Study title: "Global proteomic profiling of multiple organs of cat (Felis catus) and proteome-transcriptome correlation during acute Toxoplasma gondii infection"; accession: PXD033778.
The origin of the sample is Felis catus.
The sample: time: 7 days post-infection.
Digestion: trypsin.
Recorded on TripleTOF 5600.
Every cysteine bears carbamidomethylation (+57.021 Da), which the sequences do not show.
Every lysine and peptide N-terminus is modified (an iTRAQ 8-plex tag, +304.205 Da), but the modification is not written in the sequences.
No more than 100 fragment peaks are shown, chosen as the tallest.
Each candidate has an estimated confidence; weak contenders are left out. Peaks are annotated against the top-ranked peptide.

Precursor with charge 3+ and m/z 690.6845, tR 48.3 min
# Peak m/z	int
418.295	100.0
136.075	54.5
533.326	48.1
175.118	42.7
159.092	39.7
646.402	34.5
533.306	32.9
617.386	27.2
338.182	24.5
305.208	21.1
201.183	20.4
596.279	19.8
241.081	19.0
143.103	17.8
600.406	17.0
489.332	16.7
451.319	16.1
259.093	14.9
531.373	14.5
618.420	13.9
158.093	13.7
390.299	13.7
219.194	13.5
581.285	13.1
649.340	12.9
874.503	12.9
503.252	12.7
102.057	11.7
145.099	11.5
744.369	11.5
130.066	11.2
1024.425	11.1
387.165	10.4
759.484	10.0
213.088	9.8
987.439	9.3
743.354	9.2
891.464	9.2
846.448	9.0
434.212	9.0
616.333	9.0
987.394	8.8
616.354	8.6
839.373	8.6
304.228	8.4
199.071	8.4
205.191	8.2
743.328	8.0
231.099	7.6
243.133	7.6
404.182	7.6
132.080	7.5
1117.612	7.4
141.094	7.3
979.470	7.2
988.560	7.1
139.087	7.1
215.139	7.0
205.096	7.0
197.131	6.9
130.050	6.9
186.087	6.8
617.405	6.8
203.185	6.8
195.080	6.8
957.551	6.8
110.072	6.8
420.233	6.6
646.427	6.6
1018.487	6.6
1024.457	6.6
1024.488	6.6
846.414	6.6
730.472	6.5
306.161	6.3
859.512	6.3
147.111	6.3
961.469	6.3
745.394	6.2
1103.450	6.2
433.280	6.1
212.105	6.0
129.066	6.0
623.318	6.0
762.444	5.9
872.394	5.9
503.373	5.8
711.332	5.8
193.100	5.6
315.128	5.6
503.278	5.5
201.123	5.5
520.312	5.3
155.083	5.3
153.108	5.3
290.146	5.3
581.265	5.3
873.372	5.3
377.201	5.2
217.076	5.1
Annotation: 175.12 [y1 +R] | 306.16 [y2 +M] | 377.20 [y3 +A] | 434.21 [y4 +G] | 581.29 [y5 +F] | 839.37 [y7 +EE] | 1024.46 [y9 +GQ] | 418.30 [b1 +L] | 533.33 [b2 +D] | 646.40 [b3 +I] | 759.48 [b4 +L] | 874.50 [b5 +D] | 158.09 [y1-NH3] | 957.55 [b6-H2O] | 390.30 [a1] | 618.42 [a3] | 315.13 [int GQE]
Possible peptides:
#1 LDILDTAGQEEFGAMR, high
Chemical formula: C82[13C]7H144N23[15N]O30S; Calculated monoisotopic mass: 2069.0406 Da; Error: -4.3 ppm; Bonds covered: 12 of 15; Measured neutral mass: 2069.032 Da; Residues the ladder does not order: T6-A7, G8-Q9